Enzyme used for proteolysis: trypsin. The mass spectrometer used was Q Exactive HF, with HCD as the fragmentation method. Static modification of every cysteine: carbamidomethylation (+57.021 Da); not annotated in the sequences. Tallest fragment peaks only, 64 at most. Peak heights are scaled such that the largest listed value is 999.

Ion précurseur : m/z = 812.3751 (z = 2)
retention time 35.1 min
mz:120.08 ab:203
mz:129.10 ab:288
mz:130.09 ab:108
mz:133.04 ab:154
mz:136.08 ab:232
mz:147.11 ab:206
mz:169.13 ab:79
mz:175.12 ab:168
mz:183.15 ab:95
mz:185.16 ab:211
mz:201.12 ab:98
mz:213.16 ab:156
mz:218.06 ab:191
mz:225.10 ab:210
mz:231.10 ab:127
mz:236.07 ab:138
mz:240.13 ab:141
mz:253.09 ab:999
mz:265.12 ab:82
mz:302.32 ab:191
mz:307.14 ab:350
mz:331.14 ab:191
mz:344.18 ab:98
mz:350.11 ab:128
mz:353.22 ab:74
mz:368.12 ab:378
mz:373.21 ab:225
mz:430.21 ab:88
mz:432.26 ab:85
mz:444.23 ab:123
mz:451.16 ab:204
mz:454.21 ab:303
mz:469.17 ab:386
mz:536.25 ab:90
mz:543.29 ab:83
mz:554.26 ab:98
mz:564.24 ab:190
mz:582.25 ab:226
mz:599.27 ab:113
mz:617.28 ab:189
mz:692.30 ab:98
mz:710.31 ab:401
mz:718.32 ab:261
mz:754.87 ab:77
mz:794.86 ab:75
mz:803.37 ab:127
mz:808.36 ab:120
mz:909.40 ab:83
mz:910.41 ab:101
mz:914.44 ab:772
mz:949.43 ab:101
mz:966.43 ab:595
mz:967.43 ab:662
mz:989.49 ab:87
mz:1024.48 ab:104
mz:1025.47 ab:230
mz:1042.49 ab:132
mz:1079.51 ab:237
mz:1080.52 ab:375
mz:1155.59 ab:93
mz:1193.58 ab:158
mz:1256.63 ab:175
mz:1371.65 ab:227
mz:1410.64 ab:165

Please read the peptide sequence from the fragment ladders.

The precursor sits at m/z 812.3751 with charge 2+, so the neutral mass is 1622.736 Da.

Reading from the C-terminal end, the y series starts at water plus a proton (19.018):
y1 147.11: +128.09 = K
y2 307.14: +160.03 = C(+57.02)
y3 454.21: +147.07 = F
y4 617.28: +163.07 = Y
y5 718.32: +101.04 = T
y7 914.44: +196.12 = a gap (could be P + V, in either order)
y9 1155.59: +241.15 = a gap (could be L/I + Q, in either order)
y10 1256.63: +101.04 = T
y11 1371.65: +115.02 = D
From: last y ion; to: whole peptide (MH+); difference: 252.09 = a gap (could be D + H, in either order)

b series | from N-terminus | start H+ (1.007):
b2 253.09: +252.08 = a gap (could be D + H, in either order)
b3 368.12: +115.03 = D
b4 469.17: +101.05 = T
b5 582.25: +113.08 = L/I
b6 710.31: +128.06 = Q

Sequence with mass gaps: (252.08 Da)DTLQ(196.12 Da)TYFCK. L = Leu or Ile.

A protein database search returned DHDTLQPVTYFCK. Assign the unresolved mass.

- DH: calculated 252.086, observed 252.08
- PV: calculated 196.121, observed 196.12
Peptide mass: 1622.740 Da (calculated).

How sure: very high, 99%
Assignments: 253.09 (b2), 914.44 (y7), 710.31 (b6), 469.17 (b4), 368.12 (b3), 307.14 (y2), 454.21 (y3), 129.10 (y1-18), 718.32 (y5), 136.08 (imm Y), 1025.47 (y8-17), 1371.65 (y11), 582.25 (b5), 225.10 (a2), 147.11 (y1), 451.16 (b4-18), 120.08 (imm F), 564.24 (b5-18), 617.28 (y4), 1256.63 (y10), 133.04 (imm C(cam)), 350.11 (b3-18), 803.37 (precursor-18^2), 130.09 (y1-17), 1024.48 (y8-18), 554.26 (a5), 201.12 (int(VT)), 692.30 (b6-18), 1155.59 (y9), 265.12 (int(TY)), 754.87 (y12^2)